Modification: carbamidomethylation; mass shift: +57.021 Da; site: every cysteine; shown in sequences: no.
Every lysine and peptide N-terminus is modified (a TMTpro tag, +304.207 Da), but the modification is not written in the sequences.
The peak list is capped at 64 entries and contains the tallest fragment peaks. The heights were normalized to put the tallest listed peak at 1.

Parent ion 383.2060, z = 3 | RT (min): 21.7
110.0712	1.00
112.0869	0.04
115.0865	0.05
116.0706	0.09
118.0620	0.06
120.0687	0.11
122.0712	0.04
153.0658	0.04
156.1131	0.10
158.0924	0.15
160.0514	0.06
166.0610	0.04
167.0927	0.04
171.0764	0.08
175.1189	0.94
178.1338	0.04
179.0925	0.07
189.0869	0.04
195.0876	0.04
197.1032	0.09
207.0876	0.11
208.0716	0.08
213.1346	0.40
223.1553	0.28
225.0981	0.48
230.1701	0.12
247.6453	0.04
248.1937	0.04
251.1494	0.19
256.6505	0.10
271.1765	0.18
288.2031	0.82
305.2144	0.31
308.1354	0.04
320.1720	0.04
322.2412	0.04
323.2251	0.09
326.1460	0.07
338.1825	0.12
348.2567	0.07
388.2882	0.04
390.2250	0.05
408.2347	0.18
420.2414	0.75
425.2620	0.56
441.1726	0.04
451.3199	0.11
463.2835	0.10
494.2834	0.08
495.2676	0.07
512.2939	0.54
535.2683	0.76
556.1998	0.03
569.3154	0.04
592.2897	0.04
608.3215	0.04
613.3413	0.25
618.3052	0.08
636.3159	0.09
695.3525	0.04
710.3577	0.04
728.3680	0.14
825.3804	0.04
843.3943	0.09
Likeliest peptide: DDTSHIR (almost certain, 99%)
Calculated monoisotopic mass: 1146.5954 Da | Mass error: +0.7 ppm | Backbone bonds with an ion: 6 of 6 | Taxon: Mus musculus | Precursor neutral mass: 1146.596 Da
Fragment assignments:
110.0712  imm. H
175.1189  y1
288.2031  y2
535.2683  b2
420.2414  b1
425.2620  y3
512.2939  y4
225.0981  internal SH
213.1346  y3²⁺
305.2144  cleaved tag
223.1553  internal HI-CO
613.3413  y5
251.1494  internal HI
408.2347  y3-NH3
271.1765  y2-NH3
158.0924  y1-NH3
728.3680  y6
338.1825  internal SHI
207.0876  internal SH-H2O
256.6505  y4²⁺
636.3159  b3
197.1032  internal SH-CO
618.3052  b3-H2O
171.0764  internal TS-H2O
494.2834  y4-H2O
495.2676  y4-NH3
326.1460  internal TSH
441.1726  internal DTSH
112.0869  imm. R-NH3
308.1354  internal TSH-H2O
247.6453  y4-H2O²⁺
608.3215  a3
710.3577  y6-H2O
189.0869  internal TS
320.1720  internal SHI-H2O

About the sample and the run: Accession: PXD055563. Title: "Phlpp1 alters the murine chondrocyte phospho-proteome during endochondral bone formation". The sample material stems from Mus musculus. Sample details: material: chondrocytes; extract: total protein (unenriched); fraction: 09. Digestion: trypsin. Analysis was carried out on Orbitrap Fusion Lumos.